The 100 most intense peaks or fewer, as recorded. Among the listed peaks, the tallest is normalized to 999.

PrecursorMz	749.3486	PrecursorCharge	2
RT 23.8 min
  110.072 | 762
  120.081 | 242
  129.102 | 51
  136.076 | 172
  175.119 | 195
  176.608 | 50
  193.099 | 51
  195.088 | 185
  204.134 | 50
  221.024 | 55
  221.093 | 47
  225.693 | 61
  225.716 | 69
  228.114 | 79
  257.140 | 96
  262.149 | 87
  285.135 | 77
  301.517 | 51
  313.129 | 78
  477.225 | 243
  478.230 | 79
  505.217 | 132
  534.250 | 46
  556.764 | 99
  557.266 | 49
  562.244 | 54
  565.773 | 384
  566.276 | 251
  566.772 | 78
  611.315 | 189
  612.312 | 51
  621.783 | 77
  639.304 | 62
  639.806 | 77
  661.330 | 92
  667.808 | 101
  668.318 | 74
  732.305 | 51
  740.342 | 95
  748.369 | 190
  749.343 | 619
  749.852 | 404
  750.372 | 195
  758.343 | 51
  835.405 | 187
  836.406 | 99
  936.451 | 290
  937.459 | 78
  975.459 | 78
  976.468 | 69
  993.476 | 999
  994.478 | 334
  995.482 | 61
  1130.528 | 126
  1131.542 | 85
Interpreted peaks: y1 175.119 | y2 262.149 | y5 611.315 | y7 835.405 | y8 936.451 | y9 993.476 | y10 1130.528 | y10++ 565.773 | y11++ 639.304 | y12++ 667.808 | b2 221.093 | b4 505.217 | b5 562.244 | y9-H2O 975.459 | y10-H2O++ 556.764 | b7-H2O 732.305 | a2 193.099 | a4 477.225 | prec-H2O++ 740.342 | prec++ 749.343 | internal HG 195.088 | internal FH-CO 257.140 | internal FH 285.135 | H immonium 110.072 | F immonium 120.081 | Y immonium 136.076 | a4 isotope 478.230 | y10-H2O++ isotope 557.266 | y10++ isotope 566.276 | y10++ 2nd isotope 566.772 | y11++ isotope 639.806 | y7 isotope 836.406 | y8 isotope 937.459 | y9-H2O isotope 976.468 | y9 isotope 994.478 | y9 2nd isotope 995.482
Suggested sequence: YGFHGTSHSYVSR, probability 0.99
PTMs: none
Calculated mass: 1496.6797 Da
Error: +2.0 ppm
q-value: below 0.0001
Neutral mass: 1496.683 Da
Stretches of unproven order: S7-H8, S9-V11

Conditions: The biological material was derived from Streptomyces peucetius subsp. caesius. Proteins were digested with trypsin. Acquisition: HCD on Q Exactive HF.